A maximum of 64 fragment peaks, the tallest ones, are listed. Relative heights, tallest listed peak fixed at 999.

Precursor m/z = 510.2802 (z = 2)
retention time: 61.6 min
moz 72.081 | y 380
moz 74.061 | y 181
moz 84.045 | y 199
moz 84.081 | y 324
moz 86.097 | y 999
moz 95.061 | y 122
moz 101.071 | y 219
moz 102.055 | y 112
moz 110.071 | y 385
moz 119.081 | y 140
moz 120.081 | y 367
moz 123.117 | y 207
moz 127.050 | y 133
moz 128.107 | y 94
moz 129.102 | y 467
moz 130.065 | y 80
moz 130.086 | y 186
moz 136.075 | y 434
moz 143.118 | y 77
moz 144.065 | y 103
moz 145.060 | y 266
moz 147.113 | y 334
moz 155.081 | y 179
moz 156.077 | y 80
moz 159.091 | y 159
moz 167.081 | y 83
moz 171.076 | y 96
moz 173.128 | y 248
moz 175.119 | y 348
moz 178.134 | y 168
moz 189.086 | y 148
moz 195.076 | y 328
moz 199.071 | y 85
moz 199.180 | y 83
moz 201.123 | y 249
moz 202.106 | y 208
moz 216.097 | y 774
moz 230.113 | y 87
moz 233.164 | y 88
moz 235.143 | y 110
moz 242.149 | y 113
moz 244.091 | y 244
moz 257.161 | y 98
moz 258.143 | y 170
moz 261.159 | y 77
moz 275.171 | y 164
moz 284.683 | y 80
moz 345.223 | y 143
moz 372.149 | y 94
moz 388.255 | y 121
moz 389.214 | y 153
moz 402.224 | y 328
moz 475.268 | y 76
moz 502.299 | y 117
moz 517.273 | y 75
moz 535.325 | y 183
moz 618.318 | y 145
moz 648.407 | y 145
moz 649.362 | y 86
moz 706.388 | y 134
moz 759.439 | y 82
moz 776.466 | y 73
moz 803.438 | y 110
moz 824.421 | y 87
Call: (+57.02)-DAQLFIQK
Chance of being right: 45%
Runners-up: D(+57.02)AQLFIQK [25%]
Observed mass: 1018.546 Da
Marked peaks under the best match:
moz 72.081 | y 380 | annotation n/a
moz 74.061 | y 181 | annotation n/a
moz 84.045 | y 199 | annotation Imm-Q-NH3
moz 84.081 | y 324 | annotation Imm-K-NH3
moz 86.097 | y 999 | annotation Imm-L/I
moz 95.061 | y 122 | annotation n/a
moz 101.071 | y 219 | annotation Imm-Q
moz 102.055 | y 112 | annotation n/a
moz 110.071 | y 385 | annotation n/a
moz 119.081 | y 140 | annotation n/a
moz 120.081 | y 367 | annotation Imm-F
moz 123.117 | y 207 | annotation n/a
moz 127.050 | y 133 | annotation n/a
moz 128.107 | y 94 | annotation n/a
moz 129.102 | y 467 | annotation y1-H2O
moz 130.065 | y 80 | annotation n/a
moz 130.086 | y 186 | annotation y1-NH3
moz 136.075 | y 434 | annotation n/a
moz 143.118 | y 77 | annotation n/a
moz 144.065 | y 103 | annotation n/a
moz 145.060 | y 266 | annotation a1
moz 147.113 | y 334 | annotation y1
moz 155.081 | y 179 | annotation n/a
moz 156.077 | y 80 | annotation n/a
moz 159.091 | y 159 | annotation n/a
moz 167.081 | y 83 | annotation n/a
moz 171.076 | y 96 | annotation n/a
moz 173.128 | y 248 | annotation n/a
moz 175.119 | y 348 | annotation n/a
moz 178.134 | y 168 | annotation n/a
moz 189.086 | y 148 | annotation n/a
moz 195.076 | y 328 | annotation n/a
moz 199.071 | y 85 | annotation n/a
moz 199.180 | y 83 | annotation n/a
moz 201.123 | y 249 | annotation n/a
moz 202.106 | y 208 | annotation n/a
moz 216.097 | y 774 | annotation a2
moz 230.113 | y 87 | annotation n/a
moz 233.164 | y 88 | annotation n/a
moz 235.143 | y 110 | annotation n/a
moz 242.149 | y 113 | annotation n/a
moz 244.091 | y 244 | annotation b2
moz 257.161 | y 98 | annotation y2-H2O
moz 258.143 | y 170 | annotation y2-NH3
moz 261.159 | y 77 | annotation n/a
moz 275.171 | y 164 | annotation y2
moz 284.683 | y 80 | annotation n/a
moz 345.223 | y 143 | annotation n/a
moz 372.149 | y 94 | annotation b3
moz 388.255 | y 121 | annotation y3
moz 389.214 | y 153 | annotation n/a
moz 402.224 | y 328 | annotation n/a
moz 475.268 | y 76 | annotation n/a
moz 502.299 | y 117 | annotation int(QLFI)
moz 517.273 | y 75 | annotation n/a
moz 535.325 | y 183 | annotation y4
moz 618.318 | y 145 | annotation n/a
moz 648.407 | y 145 | annotation y5
moz 649.362 | y 86 | annotation n/a
moz 706.388 | y 134 | annotation n/a
moz 759.439 | y 82 | annotation y6-NH3
moz 776.466 | y 73 | annotation y6
moz 803.438 | y 110 | annotation n/a
moz 824.421 | y 87 | annotation n/a

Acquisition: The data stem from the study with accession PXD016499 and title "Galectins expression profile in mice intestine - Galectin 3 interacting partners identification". organism=Mus musculus. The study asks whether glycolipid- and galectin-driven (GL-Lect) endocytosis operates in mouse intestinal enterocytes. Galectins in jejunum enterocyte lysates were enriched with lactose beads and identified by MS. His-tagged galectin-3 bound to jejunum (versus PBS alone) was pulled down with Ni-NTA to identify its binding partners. Experimental condition: strain: C57BL/6; material: jejunum enterocytes. The digest was prepared with trypsin. The experiment used HCD for fragmentation.